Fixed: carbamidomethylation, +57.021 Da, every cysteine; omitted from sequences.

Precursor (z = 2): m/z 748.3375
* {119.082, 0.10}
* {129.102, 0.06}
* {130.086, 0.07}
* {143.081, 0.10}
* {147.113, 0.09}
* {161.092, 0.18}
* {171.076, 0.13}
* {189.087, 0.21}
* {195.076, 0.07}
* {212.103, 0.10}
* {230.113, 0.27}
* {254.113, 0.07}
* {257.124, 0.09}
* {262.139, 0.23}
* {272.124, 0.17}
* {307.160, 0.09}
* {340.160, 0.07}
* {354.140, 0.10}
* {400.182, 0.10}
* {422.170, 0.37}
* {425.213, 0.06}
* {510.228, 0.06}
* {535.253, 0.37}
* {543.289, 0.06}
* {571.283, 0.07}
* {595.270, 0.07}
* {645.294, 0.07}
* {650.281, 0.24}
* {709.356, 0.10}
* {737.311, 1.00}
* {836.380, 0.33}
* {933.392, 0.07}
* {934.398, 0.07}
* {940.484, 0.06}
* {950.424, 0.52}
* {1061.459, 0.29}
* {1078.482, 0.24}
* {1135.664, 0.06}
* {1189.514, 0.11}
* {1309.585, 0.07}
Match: KYGPPQTCEQCK (prob. 90%)
Modifications: only the fixed ones; Calculated monoisotopic mass: 1494.6595 Da; Bonds covered: 4 of 11; Protein match: Protein FAM76B (FAM76B, A0A671VK56); Location: 96-107; Taxon: Sparus aurata; Stretches of unproven order: K1-P5, Q6-E9
Fragment ions: y1 = 147.113; b5 = 543.289; b9 = 1061.459; b10 = 1189.514; b10(2+) = 595.270; y1-H2O = 129.102; y1-NH3 = 130.086

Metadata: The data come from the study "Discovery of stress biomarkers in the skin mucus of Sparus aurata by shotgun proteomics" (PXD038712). The sample analysed here came from Sparus aurata. Conditions of this sample: material: skin mucus; treatment: hypoxia. Proteolysis: trypsin. Measurements were performed with Q Exactive as the instrument.